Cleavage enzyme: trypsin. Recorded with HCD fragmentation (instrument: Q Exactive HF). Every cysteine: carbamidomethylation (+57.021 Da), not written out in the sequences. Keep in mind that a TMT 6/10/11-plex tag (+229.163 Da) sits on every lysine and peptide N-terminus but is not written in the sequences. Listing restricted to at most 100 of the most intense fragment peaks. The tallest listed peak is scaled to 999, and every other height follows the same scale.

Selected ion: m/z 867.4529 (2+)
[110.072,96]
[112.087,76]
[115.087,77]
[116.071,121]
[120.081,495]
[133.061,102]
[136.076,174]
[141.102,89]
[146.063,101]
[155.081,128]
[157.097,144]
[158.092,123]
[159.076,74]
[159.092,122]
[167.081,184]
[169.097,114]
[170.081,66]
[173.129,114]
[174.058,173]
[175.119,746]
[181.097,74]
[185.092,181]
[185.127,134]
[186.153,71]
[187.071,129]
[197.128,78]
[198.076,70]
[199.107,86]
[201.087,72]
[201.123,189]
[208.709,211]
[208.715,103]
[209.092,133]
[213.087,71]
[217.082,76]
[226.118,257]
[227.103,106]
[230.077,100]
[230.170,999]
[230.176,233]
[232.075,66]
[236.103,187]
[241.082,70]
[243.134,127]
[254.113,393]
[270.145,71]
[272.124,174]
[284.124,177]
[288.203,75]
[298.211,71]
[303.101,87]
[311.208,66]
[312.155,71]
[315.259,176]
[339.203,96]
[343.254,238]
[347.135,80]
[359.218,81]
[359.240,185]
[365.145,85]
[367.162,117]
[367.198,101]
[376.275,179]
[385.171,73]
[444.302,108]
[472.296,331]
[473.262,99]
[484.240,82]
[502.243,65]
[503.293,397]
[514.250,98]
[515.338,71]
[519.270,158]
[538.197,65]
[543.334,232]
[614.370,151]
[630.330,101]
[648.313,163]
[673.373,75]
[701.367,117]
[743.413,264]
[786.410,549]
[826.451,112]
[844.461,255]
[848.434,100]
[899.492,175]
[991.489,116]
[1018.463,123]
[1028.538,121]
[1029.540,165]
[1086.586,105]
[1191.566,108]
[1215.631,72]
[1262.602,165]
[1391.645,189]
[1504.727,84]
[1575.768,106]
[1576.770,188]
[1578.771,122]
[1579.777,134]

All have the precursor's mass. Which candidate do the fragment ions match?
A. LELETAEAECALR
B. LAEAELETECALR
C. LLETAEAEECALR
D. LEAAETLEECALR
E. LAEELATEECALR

Result: D, LEAAETLEECALR. The matched b and y ions number 11 for A, 14 for B, 9 for C, 17 for D and 11 for E.

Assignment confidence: near certain
Fragment annotation: 112.09 imm. R-NH3; 158.09 y1-NH3; 175.12 y1; 230.17 whole tag; 254.11 internal EAA-H2O; 272.12 internal EAA; 288.20 y2; 315.26 a1; 343.25 b1; 359.24 y3; 444.30 a2; 472.30 b2; 502.24 y4-NH3; 515.34 a3; 519.27 y4; 543.33 b3; 614.37 b4; 648.31 y5; 743.41 b5; 826.45 b6-H2O; 844.46 b6; 991.49 y8; 1086.59 b8; 1191.57 y10; 1215.63 b9; 1262.60 y11; 1391.65 y12